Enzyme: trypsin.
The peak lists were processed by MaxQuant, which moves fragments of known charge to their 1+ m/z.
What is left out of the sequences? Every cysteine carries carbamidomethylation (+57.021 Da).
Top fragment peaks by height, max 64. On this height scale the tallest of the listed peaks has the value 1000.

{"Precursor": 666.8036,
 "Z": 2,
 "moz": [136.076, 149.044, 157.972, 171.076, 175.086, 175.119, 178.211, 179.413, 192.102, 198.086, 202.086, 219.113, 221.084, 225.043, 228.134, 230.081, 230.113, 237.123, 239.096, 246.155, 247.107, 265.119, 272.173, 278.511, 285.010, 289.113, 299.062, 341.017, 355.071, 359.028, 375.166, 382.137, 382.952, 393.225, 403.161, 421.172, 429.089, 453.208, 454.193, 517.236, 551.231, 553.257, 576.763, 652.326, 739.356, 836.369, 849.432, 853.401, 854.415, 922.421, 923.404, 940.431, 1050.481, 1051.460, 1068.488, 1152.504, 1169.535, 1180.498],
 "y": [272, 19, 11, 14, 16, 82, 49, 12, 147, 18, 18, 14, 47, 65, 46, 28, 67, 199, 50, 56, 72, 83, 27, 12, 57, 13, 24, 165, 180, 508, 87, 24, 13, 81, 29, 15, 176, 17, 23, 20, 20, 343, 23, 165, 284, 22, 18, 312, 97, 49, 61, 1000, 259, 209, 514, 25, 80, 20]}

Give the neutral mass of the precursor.
(m/z − 1.00728) × 2 = 1331.593 Da.

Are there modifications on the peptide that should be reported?
No modification to report.

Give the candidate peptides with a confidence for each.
{"YTQSNSVCFAR": "99%"}

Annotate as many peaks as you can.
y8 (940.431), y9 (1068.488), y4 (553.257), y7 (853.401), y6 (739.356), imm. Y (136.076), y9-18 (1050.481), y9-17 (1051.460), a2 (237.123), y5 (652.326), b3-18 (375.166), b2 (265.119), y1 (175.119), y3 (393.225), y10 (1169.535), b2-18 (247.107), int. TQ (230.113), y8-17 (923.404), y2 (246.155), y8-18 (922.421), y10-17 (1152.504), y10-17(2+) (576.763), y7-17 (836.369), int. FA (219.113), int. SNS (289.113)

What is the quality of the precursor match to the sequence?
The theoretical m/z is 666.8037, which gives an error of -0.1 ppm.